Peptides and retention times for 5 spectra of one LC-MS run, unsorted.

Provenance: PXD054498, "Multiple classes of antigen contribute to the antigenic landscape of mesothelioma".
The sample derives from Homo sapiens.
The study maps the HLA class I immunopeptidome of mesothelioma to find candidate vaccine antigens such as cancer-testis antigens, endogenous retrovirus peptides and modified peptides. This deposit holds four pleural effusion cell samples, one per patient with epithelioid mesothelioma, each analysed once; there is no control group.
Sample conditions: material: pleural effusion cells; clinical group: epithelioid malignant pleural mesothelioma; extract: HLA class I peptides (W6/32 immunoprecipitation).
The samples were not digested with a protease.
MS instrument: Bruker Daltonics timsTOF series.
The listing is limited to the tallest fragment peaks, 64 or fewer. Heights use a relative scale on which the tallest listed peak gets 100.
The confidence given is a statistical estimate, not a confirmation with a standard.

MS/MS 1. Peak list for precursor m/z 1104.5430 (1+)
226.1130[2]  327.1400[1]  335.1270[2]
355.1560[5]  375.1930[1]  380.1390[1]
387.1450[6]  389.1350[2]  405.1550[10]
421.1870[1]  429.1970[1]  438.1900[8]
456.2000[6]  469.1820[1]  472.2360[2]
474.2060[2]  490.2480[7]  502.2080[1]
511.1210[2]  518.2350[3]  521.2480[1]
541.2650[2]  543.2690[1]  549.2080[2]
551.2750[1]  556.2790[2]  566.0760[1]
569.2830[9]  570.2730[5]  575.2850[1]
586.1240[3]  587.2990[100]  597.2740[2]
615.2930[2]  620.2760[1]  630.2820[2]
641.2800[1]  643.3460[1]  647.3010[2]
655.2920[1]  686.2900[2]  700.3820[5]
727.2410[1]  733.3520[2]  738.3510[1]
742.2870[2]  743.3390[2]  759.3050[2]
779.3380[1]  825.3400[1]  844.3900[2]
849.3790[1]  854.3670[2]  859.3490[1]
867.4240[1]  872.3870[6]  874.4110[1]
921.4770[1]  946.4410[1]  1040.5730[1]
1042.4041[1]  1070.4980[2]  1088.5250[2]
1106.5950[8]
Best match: MSWIPQETL
Match confidence: 99%
Competing matches: none close
Matched peaks: 226.1130 = internal PQ; 355.1560 = internal PQE; 405.1550 = b3; 456.2000 = internal PQET; 472.2360 = y4-H2O; 490.2480 = y4; 518.2350 = b4; 569.2830 = y5-H2O; 570.2730 = y5-NH3; 587.2990 = y5; 597.2740 = b5-H2O; 615.2930 = b5; 700.3820 = y6; 743.3390 = b6; 844.3900 = a7; 854.3670 = b7-H2O; 872.3870 = b7
RT (min): 48.8

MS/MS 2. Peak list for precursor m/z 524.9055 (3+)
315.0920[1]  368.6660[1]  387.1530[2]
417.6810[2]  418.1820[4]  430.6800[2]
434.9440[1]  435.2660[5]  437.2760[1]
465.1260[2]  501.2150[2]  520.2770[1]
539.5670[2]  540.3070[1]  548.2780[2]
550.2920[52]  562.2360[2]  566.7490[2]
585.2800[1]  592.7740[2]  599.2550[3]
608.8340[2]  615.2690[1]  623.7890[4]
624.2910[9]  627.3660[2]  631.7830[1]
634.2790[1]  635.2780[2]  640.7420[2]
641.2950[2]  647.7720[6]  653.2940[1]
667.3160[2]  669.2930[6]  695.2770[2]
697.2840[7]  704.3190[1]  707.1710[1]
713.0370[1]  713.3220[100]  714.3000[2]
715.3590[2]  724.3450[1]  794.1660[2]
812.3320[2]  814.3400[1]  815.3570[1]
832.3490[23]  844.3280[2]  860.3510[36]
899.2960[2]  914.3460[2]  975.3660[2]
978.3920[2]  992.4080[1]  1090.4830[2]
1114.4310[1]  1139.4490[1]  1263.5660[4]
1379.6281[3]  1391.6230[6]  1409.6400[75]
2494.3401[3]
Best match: YYRDDFYDRLF
Match confidence: 99%
Competing matches: none close
Matched peaks: 387.1530 = internal RDD; 430.6800 = b6^2; 435.2660 = y3; 548.2780 = internal YDRL; 550.2920 = y4; 615.2690 = y9-NH3^2; 623.7890 = y9^2; 647.7720 = b9^2; 695.2770 = b5-H2O; 704.3190 = b10^2; 832.3490 = a6; 860.3510 = b6; 1090.4830 = y8; 1391.6230 = y10-H2O; 1409.6400 = y10
RT (min): 42.2

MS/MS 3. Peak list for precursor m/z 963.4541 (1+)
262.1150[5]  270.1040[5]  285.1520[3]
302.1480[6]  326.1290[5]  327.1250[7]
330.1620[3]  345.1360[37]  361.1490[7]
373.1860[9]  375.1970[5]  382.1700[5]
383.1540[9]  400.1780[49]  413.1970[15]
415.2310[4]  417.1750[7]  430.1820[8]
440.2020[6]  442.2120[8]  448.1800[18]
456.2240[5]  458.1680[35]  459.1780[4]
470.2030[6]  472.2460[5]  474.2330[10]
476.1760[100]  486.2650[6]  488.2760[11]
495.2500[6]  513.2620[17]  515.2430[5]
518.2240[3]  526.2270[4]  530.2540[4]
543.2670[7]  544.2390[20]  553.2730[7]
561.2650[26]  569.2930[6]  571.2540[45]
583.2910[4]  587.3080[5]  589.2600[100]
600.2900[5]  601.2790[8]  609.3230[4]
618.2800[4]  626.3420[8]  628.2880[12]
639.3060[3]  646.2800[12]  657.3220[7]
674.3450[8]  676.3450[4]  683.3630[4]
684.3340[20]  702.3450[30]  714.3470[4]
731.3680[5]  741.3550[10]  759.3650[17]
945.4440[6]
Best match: DTAGMILGW
Match confidence: 98%
Competing matches: none close
Matched peaks: 262.1150 = y2; 302.1480 = internal GMI; 327.1250 = b4-H2O; 345.1360 = b4; 361.1490 = internal TAGM; 373.1860 = internal AGMI; 375.1970 = y3; 415.2310 = internal GMIL; 448.1800 = a5; 458.1680 = b5-H2O; 459.1780 = b5-H2O+i; 476.1760 = b5; 488.2760 = y4; 561.2650 = a6; 571.2540 = b6-H2O; 589.2600 = b6; 674.3450 = a7; 676.3450 = y6; 684.3340 = b7-H2O; 702.3450 = b7; 731.3680 = a8; 741.3550 = b8-H2O; 759.3650 = b8; 945.4440 = precursor-H2O
RT (min): 53.9

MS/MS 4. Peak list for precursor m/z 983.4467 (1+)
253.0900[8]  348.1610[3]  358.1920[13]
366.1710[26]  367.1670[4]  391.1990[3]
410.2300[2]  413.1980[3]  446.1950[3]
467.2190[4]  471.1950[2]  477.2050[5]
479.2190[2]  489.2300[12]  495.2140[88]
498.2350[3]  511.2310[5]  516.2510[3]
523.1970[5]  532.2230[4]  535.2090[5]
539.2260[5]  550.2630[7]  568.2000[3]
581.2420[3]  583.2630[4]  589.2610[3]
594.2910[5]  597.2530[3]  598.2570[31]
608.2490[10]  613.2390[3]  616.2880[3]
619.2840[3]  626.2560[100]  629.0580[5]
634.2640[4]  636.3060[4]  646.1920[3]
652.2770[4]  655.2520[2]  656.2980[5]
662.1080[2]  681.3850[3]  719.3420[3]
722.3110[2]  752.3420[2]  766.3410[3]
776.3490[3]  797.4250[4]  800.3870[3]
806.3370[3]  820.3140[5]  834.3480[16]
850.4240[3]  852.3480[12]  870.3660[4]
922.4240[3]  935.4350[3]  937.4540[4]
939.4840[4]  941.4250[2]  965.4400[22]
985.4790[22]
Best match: DHLEMPEL
Match confidence: 99%
Competing matches: none close
Matched peaks: 253.0900 = b2; 358.1920 = y3; 366.1710 = b3; 467.2190 = a4; 477.2050 = b4-H2O; 489.2300 = y4; 495.2140 = b4; 511.2310 = internal HLEM; 598.2570 = a5; 608.2490 = b5-H2O; 626.2560 = b5; 834.3480 = b7-H2O; 852.3480 = b7; 965.4400 = precursor-H2O
RT (min): 36.6

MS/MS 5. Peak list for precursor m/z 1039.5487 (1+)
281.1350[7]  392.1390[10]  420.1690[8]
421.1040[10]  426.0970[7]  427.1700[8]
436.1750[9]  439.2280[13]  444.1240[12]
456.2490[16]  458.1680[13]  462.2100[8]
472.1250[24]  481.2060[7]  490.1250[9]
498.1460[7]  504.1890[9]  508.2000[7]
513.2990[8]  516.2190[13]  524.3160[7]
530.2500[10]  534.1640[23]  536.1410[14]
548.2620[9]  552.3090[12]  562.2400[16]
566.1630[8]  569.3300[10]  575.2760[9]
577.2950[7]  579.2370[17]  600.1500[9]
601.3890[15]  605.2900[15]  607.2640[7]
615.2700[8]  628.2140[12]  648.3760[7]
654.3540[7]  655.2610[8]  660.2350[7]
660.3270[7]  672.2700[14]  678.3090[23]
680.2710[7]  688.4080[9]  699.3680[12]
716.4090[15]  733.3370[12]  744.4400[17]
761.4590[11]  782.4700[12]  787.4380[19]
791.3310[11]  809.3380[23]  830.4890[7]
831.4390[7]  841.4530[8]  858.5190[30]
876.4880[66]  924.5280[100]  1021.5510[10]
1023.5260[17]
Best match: DAIRLFAAY
Match confidence: 99%
Competing matches: none close
Matched peaks: 439.2280 = b4-NH3; 456.2490 = b4; 552.3090 = b5-NH3; 569.3300 = b5; 688.4080 = a6; 699.3680 = b6-NH3; 716.4090 = b6; 787.4380 = b7; 841.4530 = b8-NH3; 924.5280 = y8; 1021.5510 = precursor-H2O
RT (min): 44.1